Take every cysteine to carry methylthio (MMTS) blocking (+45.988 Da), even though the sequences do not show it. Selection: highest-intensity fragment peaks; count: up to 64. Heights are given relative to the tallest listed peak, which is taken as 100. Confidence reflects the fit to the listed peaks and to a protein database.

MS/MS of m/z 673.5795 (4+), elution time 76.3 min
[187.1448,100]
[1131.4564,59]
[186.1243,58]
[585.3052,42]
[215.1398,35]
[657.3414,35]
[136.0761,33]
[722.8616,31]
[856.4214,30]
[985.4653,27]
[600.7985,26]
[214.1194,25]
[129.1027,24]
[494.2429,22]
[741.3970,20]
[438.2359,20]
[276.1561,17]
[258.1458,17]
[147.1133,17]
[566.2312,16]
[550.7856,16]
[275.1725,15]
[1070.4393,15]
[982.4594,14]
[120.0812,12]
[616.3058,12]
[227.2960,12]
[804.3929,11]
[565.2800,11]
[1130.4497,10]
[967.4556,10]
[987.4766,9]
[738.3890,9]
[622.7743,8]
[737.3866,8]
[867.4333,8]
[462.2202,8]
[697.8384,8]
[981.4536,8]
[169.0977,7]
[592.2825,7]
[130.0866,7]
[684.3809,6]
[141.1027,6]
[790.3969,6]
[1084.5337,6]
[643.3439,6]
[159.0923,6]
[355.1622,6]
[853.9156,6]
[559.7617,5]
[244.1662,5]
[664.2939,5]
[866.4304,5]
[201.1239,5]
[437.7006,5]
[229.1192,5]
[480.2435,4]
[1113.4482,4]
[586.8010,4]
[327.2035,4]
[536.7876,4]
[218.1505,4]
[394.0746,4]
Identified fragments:
ion	m/z
y1 +K	147.1133
y2 +A	218.1505
y3 +G	275.1725
y4 +Y	438.2359
y5 +F	585.3052
y7 +GV	741.3970
y8 +D	856.4214
y9 +E	985.4653
y10 +V	1084.5337
b2 +NV	214.1194
b3 +L	327.2035
b10++	565.2800
b11++ +A	600.7985
b12++ +I	657.3414
b13++ +M	722.8616
b14++ +Y	804.3929
y1-H2O	129.1027
y1-NH3	130.0866
y2-NH3	201.1239
y3-NH3	258.1458
y9-H2O	967.4556
b11-NH3++	592.2825
a2	186.1243
int(LT-CO)	187.1448
int(LT)	215.1398
int(VE)	229.1192
imm(F)	120.0812
imm(Y)	136.0761
What it could be:
1) NVLTQNGHQHAIMYVEDGVFYGAK, probability 0.99
Formula: C120H179N33O36S; Error: -0.8 ppm; Cleavages seen: 15 of 23; Termini: one end was not made by the enzyme; Order not fixed by the main ion series: N1-V2, T4-H10, G18-V19

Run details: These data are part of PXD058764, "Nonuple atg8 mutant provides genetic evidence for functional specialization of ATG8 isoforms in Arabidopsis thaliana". Taxon: Arabidopsis thaliana. Conditions of this sample: strain: Col-0; material: seedlings, 7-day-old; extract: streptavidin pull-down of biotinylated proteins, on-bead trypsin digest. Enzyme: trypsin. Acquisition details: instrument Orbitrap Exploris 480, fragmentation HCD.